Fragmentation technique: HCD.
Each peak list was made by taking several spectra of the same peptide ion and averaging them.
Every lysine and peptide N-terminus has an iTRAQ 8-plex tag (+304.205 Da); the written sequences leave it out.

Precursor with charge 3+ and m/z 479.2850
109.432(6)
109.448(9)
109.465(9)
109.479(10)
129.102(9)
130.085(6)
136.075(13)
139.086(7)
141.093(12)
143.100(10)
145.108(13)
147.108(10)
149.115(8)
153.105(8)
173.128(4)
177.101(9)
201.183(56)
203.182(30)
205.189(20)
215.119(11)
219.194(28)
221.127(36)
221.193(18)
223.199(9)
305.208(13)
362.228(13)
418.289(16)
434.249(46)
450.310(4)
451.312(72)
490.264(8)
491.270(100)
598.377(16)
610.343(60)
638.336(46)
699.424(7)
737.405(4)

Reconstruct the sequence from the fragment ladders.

Precursor neutral mass is 1434.833 Da (m/z 479.2850, charge state 3+).

y ions in order from the C-terminus, measured from water plus a proton (19.018):
y1 451.312: +432.294 = K(+304.21)
y2 598.377: +147.065 = F
y3 699.424: +101.047 = T
Step from the final y ion to the whole peptide (MH+): 736.42 = an open gap

The b series goes from the N-terminus, and its starting value is a proton (1.007):
b1 434.249: +433.242 = E with the terminal +304.21
b2 491.270: +57.021 = G
b3 638.336: +147.066 = F
b4 737.405: +99.069 = V
Spacing between the final b ion and MH+ minus water: 680.42 = an open gap

Sequence matched: EGFVTFK (theoretical mass 1434.833 Da).

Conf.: 99%
Peak identities: b2 491.270; y1 451.312; a3 610.343; b3 638.336; b1 434.249; y2 598.377; tag ion 305.208; y3 699.424; b4 737.405